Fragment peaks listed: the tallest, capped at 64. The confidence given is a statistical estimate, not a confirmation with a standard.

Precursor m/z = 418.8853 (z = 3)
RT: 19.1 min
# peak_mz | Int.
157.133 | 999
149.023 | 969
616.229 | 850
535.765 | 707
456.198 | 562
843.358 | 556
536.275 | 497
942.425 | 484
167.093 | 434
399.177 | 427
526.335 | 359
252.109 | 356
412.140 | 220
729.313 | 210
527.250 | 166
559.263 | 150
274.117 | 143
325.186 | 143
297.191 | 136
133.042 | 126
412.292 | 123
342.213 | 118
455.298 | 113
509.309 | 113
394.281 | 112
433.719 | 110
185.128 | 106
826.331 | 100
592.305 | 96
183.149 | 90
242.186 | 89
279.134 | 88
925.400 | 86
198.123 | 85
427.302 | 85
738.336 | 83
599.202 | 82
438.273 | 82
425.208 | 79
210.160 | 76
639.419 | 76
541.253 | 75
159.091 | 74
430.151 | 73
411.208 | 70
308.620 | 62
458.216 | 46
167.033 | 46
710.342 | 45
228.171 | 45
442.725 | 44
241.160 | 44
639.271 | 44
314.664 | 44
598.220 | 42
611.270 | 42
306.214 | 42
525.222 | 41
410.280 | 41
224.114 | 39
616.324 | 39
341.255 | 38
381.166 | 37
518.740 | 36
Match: AIKVNLC[+57.0215]GH[+57.0215]W (medium)
Interpreted peaks:
Imm-C(cam)	133.042
a2	157.133
Imm-W	159.091
b2	185.128
internal GH[+57.0215]-CO	224.114
internal KV	228.171
internal IK	242.186
internal GH[+57.0215]	252.109
y4++	308.620
internal IKV	341.255
internal KVN	342.213
y2-H2O	381.166
b4-H2O	394.281
y2	399.177
internal C[+57.0215]GH[+57.0215]	412.140
b4	412.292
internal IKVN	455.298
y3	456.198
b5-NH3	509.309
internal LC[+57.0215]GH[+57.0215]	525.222
b5	526.335
y8-NH3++	527.250
y8++	535.765
y9++	592.305
y4-H2O	598.220
y4	616.229
b6	639.419
y5	729.313
y6-NH3	826.331
y6	843.358
y7-NH3	925.400
y7	942.425

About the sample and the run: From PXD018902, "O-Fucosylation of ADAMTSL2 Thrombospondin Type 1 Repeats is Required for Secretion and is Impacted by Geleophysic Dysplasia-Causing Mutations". Sample source (organism): Mus musculus. Proteins were subjected to digestion with chymotrypsin. Fragment spectra were generated by HCD and measured on Q Exactive.